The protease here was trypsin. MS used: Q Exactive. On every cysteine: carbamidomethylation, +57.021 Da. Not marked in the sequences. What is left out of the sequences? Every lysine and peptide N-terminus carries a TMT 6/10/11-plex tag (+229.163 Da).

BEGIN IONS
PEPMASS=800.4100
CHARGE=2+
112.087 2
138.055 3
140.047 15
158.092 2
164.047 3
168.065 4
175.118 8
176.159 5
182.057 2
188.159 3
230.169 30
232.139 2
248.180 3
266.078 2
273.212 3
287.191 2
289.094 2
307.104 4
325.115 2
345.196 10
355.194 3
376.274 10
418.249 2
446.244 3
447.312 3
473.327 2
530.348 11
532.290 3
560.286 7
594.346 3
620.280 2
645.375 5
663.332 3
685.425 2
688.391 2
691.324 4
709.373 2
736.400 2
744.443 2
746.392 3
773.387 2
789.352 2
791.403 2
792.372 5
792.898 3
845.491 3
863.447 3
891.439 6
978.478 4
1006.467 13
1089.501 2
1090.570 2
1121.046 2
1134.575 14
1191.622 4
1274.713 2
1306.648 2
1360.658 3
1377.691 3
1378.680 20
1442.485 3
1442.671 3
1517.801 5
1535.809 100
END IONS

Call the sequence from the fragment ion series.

The uncharged mass of the precursor at m/z 800.4100 (2+) is 1598.805 Da.

y-ion series, C-terminus onward, starting at 19.018 (water plus a proton):
y1 376.274: +357.256 = K(+229.16)
y2 447.312: +71.038 = A
y3 594.346: +147.034 = M(+15.99)
y4 709.373: +115.027 = D
Whole peptide (MH+) minus the last y ion: 890.44 = a gap, left open

b ions, from the N-terminus, starting at a proton (1.007):
b1 345.196: +344.189 = D with the terminal +229.16
b2 446.244: +101.048 = T
b3 560.286: +114.042 = N
b4 691.324: +131.038 = M
b5 792.372: +101.048 = T
b6 891.439: +99.067 = V
b7 1006.467: +115.028 = D
From the last b ion to the whole peptide (MH+, less water): 575.34 = a gap, left open

Match = DTNMTVDM(ox)AK, mass (calc.) = 1598.805 Da.

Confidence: confident
Ion assignments: 230.169 cleaved tag, 345.196 b(1), 376.274 y(1), 418.249 a(2), 446.244 b(2), 447.312 y(2), 530.348 y(3)-CH4SO, 532.290 a(3), 560.286 b(3), 594.346 y(3), 645.375 y(4)-CH4SO, 663.332 a(4), 691.324 b(4), 709.373 y(4), 744.443 y(5)-CH4SO, 791.403 precursor-H2O++, 792.372 b(5), 845.491 y(6)-CH4SO, 863.447 a(6), 891.439 b(6), 978.478 a(7), 1006.467 b(7), 1089.501 b(8)-CH4SO, 1090.570 y(8)-CH4SO, 1191.622 y(9)-CH4SO